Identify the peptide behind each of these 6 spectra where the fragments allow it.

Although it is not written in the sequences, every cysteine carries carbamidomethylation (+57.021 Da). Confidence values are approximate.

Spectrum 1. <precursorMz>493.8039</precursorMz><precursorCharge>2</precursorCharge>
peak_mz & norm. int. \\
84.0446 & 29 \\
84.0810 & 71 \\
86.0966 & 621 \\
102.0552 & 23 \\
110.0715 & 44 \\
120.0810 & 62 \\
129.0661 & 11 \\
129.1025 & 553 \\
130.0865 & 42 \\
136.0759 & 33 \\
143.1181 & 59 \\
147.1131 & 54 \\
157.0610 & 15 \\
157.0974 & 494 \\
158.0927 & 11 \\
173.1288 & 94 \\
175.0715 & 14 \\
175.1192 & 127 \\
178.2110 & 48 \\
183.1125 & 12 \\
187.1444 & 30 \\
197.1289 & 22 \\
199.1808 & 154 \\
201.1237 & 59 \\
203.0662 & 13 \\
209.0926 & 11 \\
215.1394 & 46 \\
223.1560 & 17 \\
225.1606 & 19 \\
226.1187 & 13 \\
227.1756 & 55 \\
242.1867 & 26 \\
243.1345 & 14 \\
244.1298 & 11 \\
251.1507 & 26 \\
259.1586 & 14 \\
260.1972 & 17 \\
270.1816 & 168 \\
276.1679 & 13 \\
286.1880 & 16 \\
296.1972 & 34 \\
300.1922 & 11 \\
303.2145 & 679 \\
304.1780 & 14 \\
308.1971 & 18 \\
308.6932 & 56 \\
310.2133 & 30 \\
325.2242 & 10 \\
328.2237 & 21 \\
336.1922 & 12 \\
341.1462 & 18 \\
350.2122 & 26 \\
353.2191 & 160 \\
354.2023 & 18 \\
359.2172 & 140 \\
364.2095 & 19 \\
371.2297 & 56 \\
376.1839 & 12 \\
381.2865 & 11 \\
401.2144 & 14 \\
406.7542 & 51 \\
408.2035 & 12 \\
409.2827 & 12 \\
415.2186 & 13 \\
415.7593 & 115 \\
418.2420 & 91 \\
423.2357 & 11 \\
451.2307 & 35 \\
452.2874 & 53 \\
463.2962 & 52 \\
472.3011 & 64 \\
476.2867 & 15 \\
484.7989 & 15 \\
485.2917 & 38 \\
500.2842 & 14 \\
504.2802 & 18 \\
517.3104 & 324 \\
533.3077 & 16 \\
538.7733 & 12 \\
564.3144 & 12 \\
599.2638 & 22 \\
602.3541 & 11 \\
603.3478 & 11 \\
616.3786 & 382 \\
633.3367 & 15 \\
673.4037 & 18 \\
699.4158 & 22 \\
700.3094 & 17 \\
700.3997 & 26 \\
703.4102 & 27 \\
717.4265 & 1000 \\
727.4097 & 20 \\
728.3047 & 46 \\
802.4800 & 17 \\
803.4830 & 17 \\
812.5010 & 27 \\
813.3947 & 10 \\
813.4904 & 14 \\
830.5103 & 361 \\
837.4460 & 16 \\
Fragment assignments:
- 84.0810: imm. K-NH3
- 86.0966: imm. L/I
- 158.0927: y1-NH3
- 173.1288: int TV-CO
- 175.1192: y1
- 183.1125: int TV-H2O
- 187.1444: int LT-CO
- 197.1289: int LT-H2O
- 201.1237: int TV
- 215.1394: int LT
- 244.1298: int DK
- 259.1586: y4^2
- 286.1880: y2-NH3
- 300.1922: int TVV
- 303.2145: y2
- 308.6932: y5^2
- 350.2122: y6-H2O^2
- 359.2172: y6^2
- 401.2144: y3-NH3
- 406.7542: y7-H2O^2
- 415.2186: int TVVD
- 415.7593: y7^2
- 418.2420: y3
- 500.2842: y4-NH3
- 517.3104: y4
- 616.3786: y5
- 699.4158: y6-H2O
- 700.3997: y6-NH3
- 717.4265: y6
- 812.5010: y7-H2O
- 813.4904: y7-NH3
- 830.5103: y7
Rank 1: [+42.0106]-LLTVVDKR at M+1 [90%]

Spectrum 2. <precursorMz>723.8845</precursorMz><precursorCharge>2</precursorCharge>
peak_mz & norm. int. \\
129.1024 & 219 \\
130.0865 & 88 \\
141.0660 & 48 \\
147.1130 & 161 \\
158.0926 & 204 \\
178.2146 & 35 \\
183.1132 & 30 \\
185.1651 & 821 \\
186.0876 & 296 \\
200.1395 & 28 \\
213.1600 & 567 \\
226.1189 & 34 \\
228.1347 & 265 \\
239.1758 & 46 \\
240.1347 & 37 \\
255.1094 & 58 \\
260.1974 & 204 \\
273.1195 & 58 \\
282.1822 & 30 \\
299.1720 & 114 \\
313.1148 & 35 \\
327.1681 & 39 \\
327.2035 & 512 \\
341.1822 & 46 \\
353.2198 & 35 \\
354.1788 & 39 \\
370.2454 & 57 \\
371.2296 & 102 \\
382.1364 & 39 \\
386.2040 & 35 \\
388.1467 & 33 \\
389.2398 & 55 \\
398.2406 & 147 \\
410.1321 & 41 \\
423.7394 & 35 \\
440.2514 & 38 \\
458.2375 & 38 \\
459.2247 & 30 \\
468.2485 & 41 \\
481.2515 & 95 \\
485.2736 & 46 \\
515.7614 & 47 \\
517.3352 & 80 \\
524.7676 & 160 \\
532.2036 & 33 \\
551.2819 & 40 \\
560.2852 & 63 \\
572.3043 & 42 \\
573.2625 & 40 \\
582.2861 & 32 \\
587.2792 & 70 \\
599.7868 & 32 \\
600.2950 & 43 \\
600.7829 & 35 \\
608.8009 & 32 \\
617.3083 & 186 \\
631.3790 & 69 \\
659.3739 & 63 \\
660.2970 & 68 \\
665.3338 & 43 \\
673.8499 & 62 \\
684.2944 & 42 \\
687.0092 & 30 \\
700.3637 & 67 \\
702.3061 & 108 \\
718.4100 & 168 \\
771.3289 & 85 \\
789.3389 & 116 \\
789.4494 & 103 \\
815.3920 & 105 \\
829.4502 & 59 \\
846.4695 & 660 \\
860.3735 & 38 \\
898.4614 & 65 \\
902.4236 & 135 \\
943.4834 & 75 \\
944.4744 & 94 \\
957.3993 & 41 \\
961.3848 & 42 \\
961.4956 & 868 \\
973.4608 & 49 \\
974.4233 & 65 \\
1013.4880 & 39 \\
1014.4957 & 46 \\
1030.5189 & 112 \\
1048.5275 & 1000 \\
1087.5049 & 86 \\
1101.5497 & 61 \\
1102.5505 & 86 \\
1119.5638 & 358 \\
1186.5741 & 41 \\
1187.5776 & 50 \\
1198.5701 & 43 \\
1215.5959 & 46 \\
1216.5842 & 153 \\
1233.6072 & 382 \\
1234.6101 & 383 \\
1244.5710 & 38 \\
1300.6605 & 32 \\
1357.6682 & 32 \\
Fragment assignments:
- 129.1024: y1-H2O
- 130.0865: y1-NH3
- 147.1130: y1
- 158.0926: int NA-CO
- 185.1651: a2
- 186.0876: int NA
- 200.1395: int LN-CO
- 213.1600: b2
- 228.1347: int LN
- 255.1094: int NAS-H2O
- 260.1974: y2
- 273.1195: int NAS
- 299.1720: int LNA
- 327.2035: b3
- 370.2454: a4
- 371.2296: y3-H2O
- 386.2040: int LNAS
- 388.1467: int NASN[+0.9840]
- 389.2398: y3
- 398.2406: b4
- 423.7394: y8^2
- 459.2247: int SNKE
- 468.2485: b5-NH3
- 481.2515: y9^2
- 485.2736: b5
- 515.7614: y10-H2O^2
- 517.3352: y4
- 524.7676: y10^2
- 551.2819: y11-H2O^2
- 560.2852: y11^2
- 572.3043: a6
- 582.2861: b6-H2O
- 600.2950: b6
- 608.8009: y12-NH3^2
- 617.3083: y12^2
- 631.3790: y5
- 665.3338: y13-NH3^2
- 673.8499: y13^2
- 718.4100: y6
- 789.4494: y7
- 815.3920: b9
- 829.4502: y8-NH3
- 846.4695: y8
- 943.4834: y9-H2O
- 944.4744: y9-NH3
- 961.4956: y9
- 1030.5189: y10-H2O
- 1048.5275: y10
- 1101.5497: y11-H2O
- 1102.5505: y11-H2O M+1
- 1119.5638: y11
- 1186.5741: b12
- 1187.5776: b12 M+1
- 1215.5959: y12-H2O
- 1216.5842: y12-NH3
- 1233.6072: y12
- 1234.6101: y12 M+1
Rank 1: VLNASN[+0.9840]GASNKELK at M+1 [99%]

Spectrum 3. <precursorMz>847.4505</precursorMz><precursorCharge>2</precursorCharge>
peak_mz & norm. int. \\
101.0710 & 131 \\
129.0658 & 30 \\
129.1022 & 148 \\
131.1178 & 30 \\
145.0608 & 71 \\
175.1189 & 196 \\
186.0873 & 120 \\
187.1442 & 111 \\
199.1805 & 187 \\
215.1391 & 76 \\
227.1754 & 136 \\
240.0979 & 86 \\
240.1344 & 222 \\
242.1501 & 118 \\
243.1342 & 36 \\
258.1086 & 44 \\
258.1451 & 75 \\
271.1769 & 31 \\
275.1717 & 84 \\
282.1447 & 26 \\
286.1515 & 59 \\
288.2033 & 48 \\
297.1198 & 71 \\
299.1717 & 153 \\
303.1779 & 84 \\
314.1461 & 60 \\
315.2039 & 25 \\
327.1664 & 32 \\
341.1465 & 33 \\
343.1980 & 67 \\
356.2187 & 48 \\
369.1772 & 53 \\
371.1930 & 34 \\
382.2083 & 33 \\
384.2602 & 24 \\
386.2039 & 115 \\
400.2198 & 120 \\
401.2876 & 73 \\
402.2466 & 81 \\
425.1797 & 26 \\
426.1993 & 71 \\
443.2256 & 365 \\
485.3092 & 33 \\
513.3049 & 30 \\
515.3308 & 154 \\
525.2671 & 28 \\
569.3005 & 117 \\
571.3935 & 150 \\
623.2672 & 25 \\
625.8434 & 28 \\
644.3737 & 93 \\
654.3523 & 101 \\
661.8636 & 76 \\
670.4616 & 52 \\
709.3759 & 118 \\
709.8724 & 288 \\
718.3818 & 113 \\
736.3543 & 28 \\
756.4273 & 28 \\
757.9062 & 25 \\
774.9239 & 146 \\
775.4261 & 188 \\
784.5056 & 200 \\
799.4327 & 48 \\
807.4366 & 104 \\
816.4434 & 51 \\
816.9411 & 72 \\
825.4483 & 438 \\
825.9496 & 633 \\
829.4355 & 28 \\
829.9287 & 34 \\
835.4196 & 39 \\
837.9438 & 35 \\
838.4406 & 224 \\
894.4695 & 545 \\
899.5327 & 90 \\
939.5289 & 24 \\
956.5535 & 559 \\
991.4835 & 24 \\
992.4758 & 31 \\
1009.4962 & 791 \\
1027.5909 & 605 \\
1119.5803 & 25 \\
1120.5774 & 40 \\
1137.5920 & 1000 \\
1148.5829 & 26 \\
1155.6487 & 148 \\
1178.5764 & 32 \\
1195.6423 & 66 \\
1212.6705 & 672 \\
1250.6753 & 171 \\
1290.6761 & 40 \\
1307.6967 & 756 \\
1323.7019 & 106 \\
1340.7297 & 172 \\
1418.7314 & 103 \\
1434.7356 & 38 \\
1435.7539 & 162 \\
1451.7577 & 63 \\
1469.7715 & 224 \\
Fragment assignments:
- 101.0710: imm. Q
- 175.1189: y1
- 215.1391: int LQ[+0.9840]-CO
- 243.1342: int LQ[+0.9840]
- 286.1515: y2-NH3
- 303.1779: y2
- 402.2466: y3
- 515.3308: y4
- 525.2671: b9^2
- 569.3005: y9^2
- 625.8434: y10^2
- 644.3737: y5
- 654.3523: y11^2
- 709.8724: y12-H2O^2
- 807.4366: y6
- 837.9438: prec-H2O^2
- 838.4406: prec-H2O^2 M+1
- 894.4695: y7
- 991.4835: y8-H2O
- 992.4758: y8-NH3
- 1009.4962: y8
- 1119.5803: y9-H2O
- 1120.5774: y9-H2O M+1
- 1137.5920: y9
- 1250.6753: y10
- 1290.6761: y11-NH3
- 1307.6967: y11
- 1418.7314: y12-H2O
Rank 1: [+42.0106]-TLQ[+0.9840]GIKDSYELVQR at M+1 [85%]; [+42.0106]-TLQGIKDSYELVQR at M+2 [5%]
A deamidated peptide is hard to tell from a heavier isotope of the unmodified one.

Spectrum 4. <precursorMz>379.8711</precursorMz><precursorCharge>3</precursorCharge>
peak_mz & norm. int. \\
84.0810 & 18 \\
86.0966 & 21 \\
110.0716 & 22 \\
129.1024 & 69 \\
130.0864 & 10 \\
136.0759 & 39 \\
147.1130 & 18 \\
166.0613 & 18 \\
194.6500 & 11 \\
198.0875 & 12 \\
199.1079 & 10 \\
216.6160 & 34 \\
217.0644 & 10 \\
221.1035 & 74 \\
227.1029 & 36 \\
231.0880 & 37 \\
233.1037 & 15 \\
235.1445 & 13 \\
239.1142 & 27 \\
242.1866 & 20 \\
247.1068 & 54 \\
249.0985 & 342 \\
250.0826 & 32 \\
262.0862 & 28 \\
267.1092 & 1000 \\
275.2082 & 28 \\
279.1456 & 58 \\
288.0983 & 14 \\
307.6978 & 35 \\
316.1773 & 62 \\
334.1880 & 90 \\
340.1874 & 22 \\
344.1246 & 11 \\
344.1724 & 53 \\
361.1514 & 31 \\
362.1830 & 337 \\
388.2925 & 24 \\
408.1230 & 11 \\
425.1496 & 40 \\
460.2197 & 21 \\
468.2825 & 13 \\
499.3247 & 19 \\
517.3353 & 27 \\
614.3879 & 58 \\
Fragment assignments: no ion series assigned
Rank 1: no reliable match

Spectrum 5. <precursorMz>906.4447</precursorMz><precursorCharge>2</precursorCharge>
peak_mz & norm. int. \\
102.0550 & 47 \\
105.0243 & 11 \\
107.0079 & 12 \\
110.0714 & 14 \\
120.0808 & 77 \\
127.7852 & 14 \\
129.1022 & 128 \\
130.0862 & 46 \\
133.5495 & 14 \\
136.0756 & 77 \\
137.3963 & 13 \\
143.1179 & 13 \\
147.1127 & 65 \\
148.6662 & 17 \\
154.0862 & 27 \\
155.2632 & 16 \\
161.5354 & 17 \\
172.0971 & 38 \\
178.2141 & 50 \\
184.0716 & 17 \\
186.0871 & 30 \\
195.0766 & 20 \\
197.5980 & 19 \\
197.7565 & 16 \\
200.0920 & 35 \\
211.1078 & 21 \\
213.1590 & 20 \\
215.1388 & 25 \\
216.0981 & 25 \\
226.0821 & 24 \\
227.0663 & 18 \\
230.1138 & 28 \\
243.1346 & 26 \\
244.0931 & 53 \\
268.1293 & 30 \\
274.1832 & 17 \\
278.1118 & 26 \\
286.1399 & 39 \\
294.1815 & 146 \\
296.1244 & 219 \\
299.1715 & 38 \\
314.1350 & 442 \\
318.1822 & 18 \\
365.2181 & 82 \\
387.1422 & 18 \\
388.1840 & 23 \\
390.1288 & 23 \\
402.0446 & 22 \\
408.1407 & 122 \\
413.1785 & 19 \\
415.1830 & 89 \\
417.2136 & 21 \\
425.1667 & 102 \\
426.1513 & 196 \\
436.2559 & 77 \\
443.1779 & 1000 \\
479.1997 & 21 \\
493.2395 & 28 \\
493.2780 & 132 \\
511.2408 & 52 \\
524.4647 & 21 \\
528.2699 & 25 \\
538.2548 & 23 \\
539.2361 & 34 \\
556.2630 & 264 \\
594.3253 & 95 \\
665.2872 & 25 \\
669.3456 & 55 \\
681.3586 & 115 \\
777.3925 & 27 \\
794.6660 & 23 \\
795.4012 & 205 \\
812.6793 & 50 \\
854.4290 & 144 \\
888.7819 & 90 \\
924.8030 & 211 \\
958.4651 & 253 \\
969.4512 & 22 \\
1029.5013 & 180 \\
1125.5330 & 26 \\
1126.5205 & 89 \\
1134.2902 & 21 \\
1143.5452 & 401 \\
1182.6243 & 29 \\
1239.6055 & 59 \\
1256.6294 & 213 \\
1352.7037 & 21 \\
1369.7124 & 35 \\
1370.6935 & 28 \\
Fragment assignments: no ion series assigned
Rank 1: none found

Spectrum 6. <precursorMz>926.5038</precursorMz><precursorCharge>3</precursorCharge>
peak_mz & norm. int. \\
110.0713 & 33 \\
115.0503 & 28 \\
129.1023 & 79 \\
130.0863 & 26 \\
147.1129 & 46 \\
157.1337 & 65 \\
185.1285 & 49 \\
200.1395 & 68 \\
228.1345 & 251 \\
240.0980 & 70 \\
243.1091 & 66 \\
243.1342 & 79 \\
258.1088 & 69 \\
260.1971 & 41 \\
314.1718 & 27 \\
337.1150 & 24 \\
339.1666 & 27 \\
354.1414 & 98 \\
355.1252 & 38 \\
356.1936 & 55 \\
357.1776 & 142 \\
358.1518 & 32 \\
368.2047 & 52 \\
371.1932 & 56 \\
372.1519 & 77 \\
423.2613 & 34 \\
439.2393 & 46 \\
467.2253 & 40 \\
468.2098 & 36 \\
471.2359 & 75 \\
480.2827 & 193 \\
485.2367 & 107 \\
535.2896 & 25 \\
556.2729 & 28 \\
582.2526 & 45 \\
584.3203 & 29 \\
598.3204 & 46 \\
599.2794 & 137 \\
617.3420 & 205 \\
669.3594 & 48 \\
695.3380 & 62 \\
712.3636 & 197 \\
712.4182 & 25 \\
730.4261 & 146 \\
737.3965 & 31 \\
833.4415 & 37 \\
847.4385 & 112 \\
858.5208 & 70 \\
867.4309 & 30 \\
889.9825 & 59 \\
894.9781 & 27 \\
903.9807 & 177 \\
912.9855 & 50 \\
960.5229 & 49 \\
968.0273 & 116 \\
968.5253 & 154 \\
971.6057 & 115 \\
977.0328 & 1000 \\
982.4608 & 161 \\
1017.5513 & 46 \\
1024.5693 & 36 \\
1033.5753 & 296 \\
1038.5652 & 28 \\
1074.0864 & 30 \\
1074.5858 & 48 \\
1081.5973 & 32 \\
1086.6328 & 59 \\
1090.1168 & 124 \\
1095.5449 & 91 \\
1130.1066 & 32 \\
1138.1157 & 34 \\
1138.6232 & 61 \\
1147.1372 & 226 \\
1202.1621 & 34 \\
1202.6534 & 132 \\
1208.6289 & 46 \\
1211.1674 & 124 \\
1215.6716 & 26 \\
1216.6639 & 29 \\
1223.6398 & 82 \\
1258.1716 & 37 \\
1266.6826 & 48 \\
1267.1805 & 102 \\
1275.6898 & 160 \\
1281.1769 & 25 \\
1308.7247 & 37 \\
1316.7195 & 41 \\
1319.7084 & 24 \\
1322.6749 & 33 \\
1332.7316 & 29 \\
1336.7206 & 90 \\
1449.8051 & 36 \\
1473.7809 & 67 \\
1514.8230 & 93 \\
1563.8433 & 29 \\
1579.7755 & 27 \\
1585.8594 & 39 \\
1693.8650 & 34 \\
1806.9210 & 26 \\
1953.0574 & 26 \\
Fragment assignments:
- 110.0713: imm. H
- 129.1023: y1-H2O
- 130.0863: y1-NH3
- 147.1129: y1
- 200.1395: int NL-CO
- 228.1345: int NL
- 243.1342: int IE
- 260.1971: y2
- 357.1776: int Q[+0.9840]NL
- 358.1518: int HGY
- 368.2047: int PNR
- 371.1932: int APTT
- 423.2613: y3
- 439.2393: int PNRA
- 471.2359: int LHGY
- 480.2827: y4
- 617.3420: y5
- 730.4261: y6
- 858.5208: y7
- 968.0273: y17-H2O^2
- 968.5253: y17-NH3^2
- 971.6057: y8
- 977.0328: y17^2
- 1033.5753: y18^2
- 1081.5973: y19-NH3^2
- 1086.6328: y9
- 1090.1168: y19^2
- 1138.6232: y20-NH3^2
- 1147.1372: y20^2
- 1202.6534: y21-H2O^2
- 1215.6716: y10
- 1216.6639: y10 M+1
- 1267.1805: y22-H2O^2
- 1316.7195: y11
- 1332.7316: y23^2
- 1514.8230: y13
- 1585.8594: y14
- 1953.0574: y17
Rank 1: [+42.0106]-AIEQ[+0.9840]NLIPNRAPTTEDLKLHGYLK [80%]; [+42.0106]-AIEQN[+0.9840]LIPNRAPTTEDLKLHGYLK [5%]

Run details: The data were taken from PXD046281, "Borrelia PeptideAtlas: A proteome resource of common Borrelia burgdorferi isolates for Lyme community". The sample comes from Borreliella burgdorferi. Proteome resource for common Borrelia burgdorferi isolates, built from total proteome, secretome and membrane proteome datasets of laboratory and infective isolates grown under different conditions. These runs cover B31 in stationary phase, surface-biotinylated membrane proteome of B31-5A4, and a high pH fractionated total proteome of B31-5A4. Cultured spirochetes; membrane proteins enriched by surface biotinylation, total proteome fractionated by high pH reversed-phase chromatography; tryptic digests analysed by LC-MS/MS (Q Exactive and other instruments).